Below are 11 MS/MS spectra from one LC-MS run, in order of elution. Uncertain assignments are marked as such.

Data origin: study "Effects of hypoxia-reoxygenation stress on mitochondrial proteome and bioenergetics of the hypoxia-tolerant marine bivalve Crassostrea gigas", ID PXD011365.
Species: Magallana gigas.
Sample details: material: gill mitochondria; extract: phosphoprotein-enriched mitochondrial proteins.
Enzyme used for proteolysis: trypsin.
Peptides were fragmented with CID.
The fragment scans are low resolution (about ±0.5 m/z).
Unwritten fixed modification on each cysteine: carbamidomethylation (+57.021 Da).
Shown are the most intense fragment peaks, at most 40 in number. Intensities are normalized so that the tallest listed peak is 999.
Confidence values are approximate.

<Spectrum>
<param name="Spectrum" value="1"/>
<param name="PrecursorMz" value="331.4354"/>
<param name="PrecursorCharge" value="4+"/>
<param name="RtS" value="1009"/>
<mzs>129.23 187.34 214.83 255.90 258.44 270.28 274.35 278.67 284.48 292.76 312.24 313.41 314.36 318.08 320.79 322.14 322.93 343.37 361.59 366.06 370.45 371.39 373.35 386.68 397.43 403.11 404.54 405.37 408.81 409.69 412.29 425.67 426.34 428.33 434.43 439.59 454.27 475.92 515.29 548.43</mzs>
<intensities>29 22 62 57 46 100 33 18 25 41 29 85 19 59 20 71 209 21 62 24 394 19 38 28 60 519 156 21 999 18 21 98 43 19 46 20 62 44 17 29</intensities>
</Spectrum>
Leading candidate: VKDLQNDHVVR (99%)
PTMs: none; Calculated monoisotopic mass: 1321.7102 Da; Residues the ladder does not order: D3-L4, D7-H8, V9-R11
Assigned peaks: 373.35 y3; 313.41 y5(2+); 370.45 y6(2+); 434.43 y7(2+); 548.43 y9(2+); 408.81 y10(3+); 292.76 b5(2+); 475.92 b8(2+); 425.67 y7-NH3(2+) or y7-H2O(2+)

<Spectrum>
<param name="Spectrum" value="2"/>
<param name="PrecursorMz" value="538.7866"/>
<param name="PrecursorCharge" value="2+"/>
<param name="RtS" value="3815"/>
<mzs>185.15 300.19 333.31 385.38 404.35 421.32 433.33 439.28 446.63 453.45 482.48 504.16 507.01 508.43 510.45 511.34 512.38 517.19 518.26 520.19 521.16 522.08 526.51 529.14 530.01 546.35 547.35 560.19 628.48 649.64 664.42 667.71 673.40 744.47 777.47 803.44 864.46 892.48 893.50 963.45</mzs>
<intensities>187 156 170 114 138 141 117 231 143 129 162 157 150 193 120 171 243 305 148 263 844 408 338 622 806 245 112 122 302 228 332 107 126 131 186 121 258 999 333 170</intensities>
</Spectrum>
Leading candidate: LADLM[+15.9949]LAGEK (99%)
PTMs: oxidation on M5; Calculated monoisotopic mass: 1075.5583 Da; Residues the ladder does not order: G8-K10
Assigned peaks: 333.31 y3; 404.35 y4; 517.19 y5; 664.42 y6; 777.47 y7; 892.48 y8; 963.45 y9; 482.48 y9(2+); 185.15 b2; 300.19 b3; 560.19 b5; 673.40 b6; 744.47 b7; 385.38 a4; 530.01 prec-H2O(2+); 893.50 y8 M+1

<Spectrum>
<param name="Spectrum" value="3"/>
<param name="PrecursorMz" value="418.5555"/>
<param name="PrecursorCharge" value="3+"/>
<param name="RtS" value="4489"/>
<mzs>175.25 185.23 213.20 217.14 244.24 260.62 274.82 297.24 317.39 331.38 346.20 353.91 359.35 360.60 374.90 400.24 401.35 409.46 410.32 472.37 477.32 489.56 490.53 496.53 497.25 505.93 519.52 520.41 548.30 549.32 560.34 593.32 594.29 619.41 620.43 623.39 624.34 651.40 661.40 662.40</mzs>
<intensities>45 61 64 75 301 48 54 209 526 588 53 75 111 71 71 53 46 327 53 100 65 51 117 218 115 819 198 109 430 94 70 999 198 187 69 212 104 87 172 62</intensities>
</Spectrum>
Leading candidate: YRDIISFDPK (99%)
PTMs: none; Calculated monoisotopic mass: 1252.6452 Da; Residues the ladder does not order: Y1-I4, P9-K10
Assigned peaks: 244.24 y2; 359.35 y3; 593.32 y5; 297.24 y5(2+); 353.91 y6(2+); 548.30 b4; 274.82 b4(2+); 661.40 b5; 331.38 b5(2+); 374.90 b6(2+); 505.93 b8(2+); 497.25 b8-NH3(2+) or b8-H2O(2+); 549.32 b4 M+1; 594.29 y5 M+1; 662.40 b5 M+1

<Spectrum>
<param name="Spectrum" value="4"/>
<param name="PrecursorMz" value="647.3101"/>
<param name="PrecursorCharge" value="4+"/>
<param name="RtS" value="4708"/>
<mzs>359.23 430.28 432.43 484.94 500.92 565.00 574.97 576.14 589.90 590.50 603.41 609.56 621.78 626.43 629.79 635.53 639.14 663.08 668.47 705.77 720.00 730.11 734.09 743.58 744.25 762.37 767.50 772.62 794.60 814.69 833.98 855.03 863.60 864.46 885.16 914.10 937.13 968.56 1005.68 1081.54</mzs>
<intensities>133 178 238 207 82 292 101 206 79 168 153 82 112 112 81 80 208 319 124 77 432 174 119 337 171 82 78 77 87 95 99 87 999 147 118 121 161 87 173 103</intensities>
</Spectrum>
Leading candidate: GRPVVGCCIEPIQAEGGDNFASPR (90%)
PTMs: only the fixed ones; Calculated monoisotopic mass: 2585.2115 Da; Residues the ladder does not order: G1-I9, P11-Q13, A14-E15, G17-N19, S22-R24
Assigned peaks: 359.23 y3; 430.28 y4; 863.60 y8; 432.43 y8(2+); 730.11 y14(2+); 794.60 y15(2+); 565.00 b10(2+); 734.09 b13(2+); 833.98 b15(2+); 1005.68 b19(2+); 864.46 y8 M+1

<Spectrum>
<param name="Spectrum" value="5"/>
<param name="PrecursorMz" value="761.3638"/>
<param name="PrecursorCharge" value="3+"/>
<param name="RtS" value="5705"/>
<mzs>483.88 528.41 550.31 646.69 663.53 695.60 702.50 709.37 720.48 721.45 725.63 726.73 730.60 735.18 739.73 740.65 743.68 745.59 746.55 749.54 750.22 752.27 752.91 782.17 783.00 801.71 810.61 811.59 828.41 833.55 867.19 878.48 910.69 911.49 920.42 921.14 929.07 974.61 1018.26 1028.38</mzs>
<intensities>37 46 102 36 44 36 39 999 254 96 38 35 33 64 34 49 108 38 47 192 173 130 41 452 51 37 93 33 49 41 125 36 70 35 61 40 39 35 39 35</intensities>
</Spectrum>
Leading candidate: TPVSQDEASSAFDNIGLSQSTK (60%)
Assigned peaks: 550.31 y5; 663.53 y6; 720.48 y7; 833.55 y8; 828.41 b8; 782.17 b15(2+); 810.61 b16(2+); 867.19 b17(2+); 702.50 y7-H2O; 721.45 y7 M+1

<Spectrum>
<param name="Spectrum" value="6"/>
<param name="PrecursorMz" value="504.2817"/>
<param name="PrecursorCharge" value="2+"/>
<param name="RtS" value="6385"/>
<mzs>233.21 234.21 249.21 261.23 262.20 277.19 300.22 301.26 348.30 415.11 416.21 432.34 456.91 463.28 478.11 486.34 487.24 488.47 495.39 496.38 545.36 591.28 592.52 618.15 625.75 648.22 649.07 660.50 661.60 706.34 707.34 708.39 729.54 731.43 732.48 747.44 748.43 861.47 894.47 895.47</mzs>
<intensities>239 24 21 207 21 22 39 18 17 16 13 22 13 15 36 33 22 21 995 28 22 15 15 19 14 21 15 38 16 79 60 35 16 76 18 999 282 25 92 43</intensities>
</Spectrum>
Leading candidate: IFSDLWVK (99%)
PTMs: none; Calculated monoisotopic mass: 1006.5488 Da; Residues the ladder does not order: W6-V7
Assigned peaks: 432.34 y3; 545.36 y4; 660.50 y5; 747.44 y6; 894.47 y7; 261.23 b2; 463.28 b4; 861.47 b7; 233.21 a2; 495.39 prec-H2O(2+); 661.60 y5 M+1; 748.43 y6 M+1; 895.47 y7 M+1

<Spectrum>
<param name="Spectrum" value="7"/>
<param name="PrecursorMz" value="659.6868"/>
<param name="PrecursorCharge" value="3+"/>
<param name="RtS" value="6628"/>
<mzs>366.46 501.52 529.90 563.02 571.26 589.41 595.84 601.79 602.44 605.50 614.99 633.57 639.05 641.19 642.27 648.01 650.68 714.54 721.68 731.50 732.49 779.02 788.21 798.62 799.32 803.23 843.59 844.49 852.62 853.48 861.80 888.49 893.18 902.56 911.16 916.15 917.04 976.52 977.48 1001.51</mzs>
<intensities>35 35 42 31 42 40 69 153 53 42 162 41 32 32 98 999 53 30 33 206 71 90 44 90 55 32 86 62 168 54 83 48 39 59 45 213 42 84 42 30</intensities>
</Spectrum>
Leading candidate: GVVFDNQQIGSTPQFLVK (90%)
PTMs: none; Calculated monoisotopic mass: 1976.0367 Da; Residues the ladder does not order: G1-V2, D5-Q8, S11-T12, P13-V17
Assigned peaks: 731.50 y6; 976.52 y9; 788.21 y14(2+); 861.80 y15(2+); 911.16 y16(2+); 888.49 b8; 1001.51 b9; 529.90 b10(2+); 916.15 b17(2+); 714.54 y6-NH3; 779.02 y14-H2O(2+); 852.62 y15-H2O(2+); 614.99 b12-H2O(2+); 732.49 y6 M+1; 977.48 y9 M+1

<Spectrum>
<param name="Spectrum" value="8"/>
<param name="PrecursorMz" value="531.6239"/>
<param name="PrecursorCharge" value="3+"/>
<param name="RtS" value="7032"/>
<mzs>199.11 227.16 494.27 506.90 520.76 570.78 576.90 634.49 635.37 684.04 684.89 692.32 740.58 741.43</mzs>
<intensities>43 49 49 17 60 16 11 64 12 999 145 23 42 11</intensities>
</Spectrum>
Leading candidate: LIVDEEFLPFKDK (90%)
PTMs: none; Calculated monoisotopic mass: 1591.8498 Da; Residues the ladder does not order: V3-K13
Assigned peaks: 684.04 y11(2+); 740.58 y12(2+); 494.27 y12(3+); 227.16 b2; 199.11 a2

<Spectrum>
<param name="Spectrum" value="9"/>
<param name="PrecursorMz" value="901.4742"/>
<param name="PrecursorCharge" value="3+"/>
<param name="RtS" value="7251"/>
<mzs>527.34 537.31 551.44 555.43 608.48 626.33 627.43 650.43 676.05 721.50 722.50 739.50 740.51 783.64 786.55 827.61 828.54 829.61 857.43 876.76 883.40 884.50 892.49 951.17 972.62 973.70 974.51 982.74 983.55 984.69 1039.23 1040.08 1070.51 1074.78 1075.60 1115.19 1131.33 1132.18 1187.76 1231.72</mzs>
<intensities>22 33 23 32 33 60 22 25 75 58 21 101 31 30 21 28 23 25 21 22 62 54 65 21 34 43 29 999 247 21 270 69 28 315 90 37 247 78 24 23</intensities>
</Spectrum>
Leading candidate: AVASLLAIPDADKSPQM[+15.9949]NEFLSQIK (90%)
PTMs: oxidation on M17; Calculated monoisotopic mass: 2701.3997 Da; Residues the ladder does not order: A1-S4, P9-D10, A11-D12, K13-K25
Assigned peaks: 783.64 y13(2+); 876.76 y15(2+); 982.74 y17(2+); 1039.23 y18(2+); 1074.78 y19(2+); 1131.33 y20(2+); 1187.76 y21(2+); 555.43 b6; 626.33 b7; 739.50 b8; 537.31 b6-H2O; 608.48 b7-H2O; 721.50 b8-H2O; 722.50 b8-H2O M+1; 740.51 b8 M+1

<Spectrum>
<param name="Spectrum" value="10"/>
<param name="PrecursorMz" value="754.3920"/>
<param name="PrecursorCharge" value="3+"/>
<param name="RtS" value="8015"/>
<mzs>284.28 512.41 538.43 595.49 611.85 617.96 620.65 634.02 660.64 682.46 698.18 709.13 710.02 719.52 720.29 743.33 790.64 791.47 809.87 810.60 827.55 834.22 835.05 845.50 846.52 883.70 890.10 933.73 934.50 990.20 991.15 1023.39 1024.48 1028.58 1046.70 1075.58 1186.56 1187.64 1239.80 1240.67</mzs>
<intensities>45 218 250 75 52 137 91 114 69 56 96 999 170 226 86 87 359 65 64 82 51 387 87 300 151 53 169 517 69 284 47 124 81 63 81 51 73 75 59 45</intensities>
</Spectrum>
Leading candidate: LDAPVVSYPPFPGNEINYLR (90%)
PTMs: none; Calculated monoisotopic mass: 2260.1528 Da; Residues the ladder does not order: L1-V5, P12-R20
Assigned peaks: 1075.58 y9; 538.43 y9(2+); 611.85 y10(2+); 660.64 y11(2+); 709.13 y12(2+); 790.64 y13(2+); 834.22 y14(2+); 883.70 y15(2+); 595.49 b6; 682.46 b7; 845.50 b8; 1186.56 b11; 827.55 b8-H2O; 846.52 b8 M+1

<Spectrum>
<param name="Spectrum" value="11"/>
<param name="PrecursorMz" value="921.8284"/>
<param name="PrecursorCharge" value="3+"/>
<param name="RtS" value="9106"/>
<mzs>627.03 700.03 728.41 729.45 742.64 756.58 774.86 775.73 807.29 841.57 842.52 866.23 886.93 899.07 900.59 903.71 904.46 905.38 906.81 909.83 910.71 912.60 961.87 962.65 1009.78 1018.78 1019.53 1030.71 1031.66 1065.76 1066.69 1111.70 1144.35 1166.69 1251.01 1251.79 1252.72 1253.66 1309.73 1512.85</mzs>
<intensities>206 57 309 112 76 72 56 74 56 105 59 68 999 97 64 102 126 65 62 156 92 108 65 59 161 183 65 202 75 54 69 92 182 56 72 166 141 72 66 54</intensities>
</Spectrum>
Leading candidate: VYTINLSQLTQHIPQDALPEQLGGK (90%)
PTMs: none; Calculated monoisotopic mass: 2762.4603 Da; Residues the ladder does not order: V1-I4, N5-L6, S7-H12, P14-D16, P19-K25
Assigned peaks: 728.41 y7; 841.57 y8; 912.60 y9; 627.03 y12(2+); 1030.71 y19(2+); 1144.35 y21(2+); 700.03 b12(2+); 756.58 b13(2+); 1018.78 b18(2+); 1009.78 b18-H2O(2+) or y10-H2O; 729.45 y7 M+1; 842.52 y8 M+1